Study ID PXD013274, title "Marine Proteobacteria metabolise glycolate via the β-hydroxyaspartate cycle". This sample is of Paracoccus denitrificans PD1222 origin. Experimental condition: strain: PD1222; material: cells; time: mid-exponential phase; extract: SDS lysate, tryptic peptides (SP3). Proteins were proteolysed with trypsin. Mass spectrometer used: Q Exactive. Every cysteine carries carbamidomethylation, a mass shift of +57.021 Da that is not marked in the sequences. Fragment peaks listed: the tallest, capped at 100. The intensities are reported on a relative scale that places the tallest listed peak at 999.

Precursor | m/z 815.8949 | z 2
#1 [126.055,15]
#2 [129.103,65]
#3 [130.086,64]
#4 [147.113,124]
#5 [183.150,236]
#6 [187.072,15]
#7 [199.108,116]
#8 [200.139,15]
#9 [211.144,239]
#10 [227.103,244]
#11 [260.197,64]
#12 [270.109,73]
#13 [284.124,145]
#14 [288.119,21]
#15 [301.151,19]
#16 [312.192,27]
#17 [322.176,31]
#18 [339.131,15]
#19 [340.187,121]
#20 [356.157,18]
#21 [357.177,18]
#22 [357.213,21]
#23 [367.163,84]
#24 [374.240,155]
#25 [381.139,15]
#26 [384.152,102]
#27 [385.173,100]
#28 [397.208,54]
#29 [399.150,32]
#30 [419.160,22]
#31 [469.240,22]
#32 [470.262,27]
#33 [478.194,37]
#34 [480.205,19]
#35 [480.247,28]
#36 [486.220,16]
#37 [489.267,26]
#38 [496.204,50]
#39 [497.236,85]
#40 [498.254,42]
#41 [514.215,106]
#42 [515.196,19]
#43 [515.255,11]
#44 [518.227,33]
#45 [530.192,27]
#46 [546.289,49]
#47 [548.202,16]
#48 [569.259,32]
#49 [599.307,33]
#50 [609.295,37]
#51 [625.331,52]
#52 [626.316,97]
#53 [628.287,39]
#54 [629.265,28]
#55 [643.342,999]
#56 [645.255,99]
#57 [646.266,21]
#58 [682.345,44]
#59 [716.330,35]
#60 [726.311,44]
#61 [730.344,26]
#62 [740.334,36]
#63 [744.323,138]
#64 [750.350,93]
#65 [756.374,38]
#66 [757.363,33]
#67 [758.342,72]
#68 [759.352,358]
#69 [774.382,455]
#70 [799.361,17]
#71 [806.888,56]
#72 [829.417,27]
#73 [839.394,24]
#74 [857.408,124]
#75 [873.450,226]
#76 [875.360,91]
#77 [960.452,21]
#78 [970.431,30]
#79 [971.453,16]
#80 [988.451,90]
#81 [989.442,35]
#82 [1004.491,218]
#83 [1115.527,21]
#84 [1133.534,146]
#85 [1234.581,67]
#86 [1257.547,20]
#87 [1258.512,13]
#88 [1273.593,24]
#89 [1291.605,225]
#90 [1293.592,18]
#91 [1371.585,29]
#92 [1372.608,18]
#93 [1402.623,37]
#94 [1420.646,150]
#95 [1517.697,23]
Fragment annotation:
y6	643.342
y7	774.382
y14(2+)	759.352
int. PE	227.103
b2	211.144
a2	183.150
y8	873.450
y12	1291.605
y9	1004.491
y3	374.240
y13	1420.646
y10	1133.534
int. PEG	284.124
y1	147.113
b8	857.408
b3	340.187
int. PE-CO	199.108
int. PEGTE	514.215
int. PGDN	384.152
int. PEGT	385.173
int. PEGTEM	645.255
y6-NH3	626.316
y14-H2O(2+)	750.350
b9	988.451
int. PGDNL	497.236
int. PGD	270.109
b7	758.342
y11	1234.581
y1-H2O	129.103
y2	260.197
y1-NH3	130.086
precursor-H2O(2+)	806.888
b4	397.208
y6-H2O	625.331
y5	546.289
b5	498.254
y7-H2O	756.374
y13-H2O	1402.623
b7-H2O	740.334
y7-NH3	757.363
b3-H2O	322.176
b9-H2O	970.431
b13	1371.585
b5-H2O	480.247
a8	829.417
a5	470.262
a3	312.192
a7	730.344
y4	489.267
b8-H2O	839.394
y12-H2O	1273.593
y14	1517.697
int. GTEM	419.160
y10-H2O	1115.527
a9	960.452
y3-NH3	357.213
int. EGT	288.119
b12	1257.547
int. EG	187.072
Top hit: LPEGTEMVMPGDNLK (0.99)
Mods: none
Molecular formula: C69H115N17O24S2
Theoretical neutral mass: 1629.7742 Da
Precursor error: +0.6 ppm
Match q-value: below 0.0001
Protein match: Elongation factor Tu (tuf1, A1B002)